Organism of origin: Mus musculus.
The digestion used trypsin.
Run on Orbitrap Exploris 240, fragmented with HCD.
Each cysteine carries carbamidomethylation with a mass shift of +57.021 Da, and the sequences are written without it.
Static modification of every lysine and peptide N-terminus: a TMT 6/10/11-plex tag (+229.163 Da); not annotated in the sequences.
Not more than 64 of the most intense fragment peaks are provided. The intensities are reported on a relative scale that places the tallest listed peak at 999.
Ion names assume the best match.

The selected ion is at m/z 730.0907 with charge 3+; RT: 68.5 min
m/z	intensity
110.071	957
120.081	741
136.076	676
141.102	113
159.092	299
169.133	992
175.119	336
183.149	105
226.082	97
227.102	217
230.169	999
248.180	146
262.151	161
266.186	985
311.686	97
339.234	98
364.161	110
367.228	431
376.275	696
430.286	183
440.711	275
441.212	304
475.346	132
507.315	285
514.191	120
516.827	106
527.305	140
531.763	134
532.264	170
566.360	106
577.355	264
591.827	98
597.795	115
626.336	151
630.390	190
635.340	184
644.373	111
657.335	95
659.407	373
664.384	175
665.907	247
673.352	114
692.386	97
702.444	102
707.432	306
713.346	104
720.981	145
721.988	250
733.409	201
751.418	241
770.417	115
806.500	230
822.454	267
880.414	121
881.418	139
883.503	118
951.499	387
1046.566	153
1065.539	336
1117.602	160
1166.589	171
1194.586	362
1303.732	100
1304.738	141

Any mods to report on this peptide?
No, there is none to report.

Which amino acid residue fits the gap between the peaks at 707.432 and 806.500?
The two peaks differ by 99.068; this matches valine (V), residue mass 99.068.

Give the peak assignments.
[(230.169, "tag ion"), (376.275, "y1"), (707.432, "y4"), (159.092, "imm. W"), (507.315, "y2"), (806.500, "y5"), (635.340, "b9^2"), (626.336, "b9-H2O^2"), (527.305, "b7^2"), (591.827, "b8^2")]

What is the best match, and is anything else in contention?
RPWIVGDESIVSLMK [0.99]

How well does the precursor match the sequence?
The calculated m/z is 730.0903, so the error is +0.5 ppm.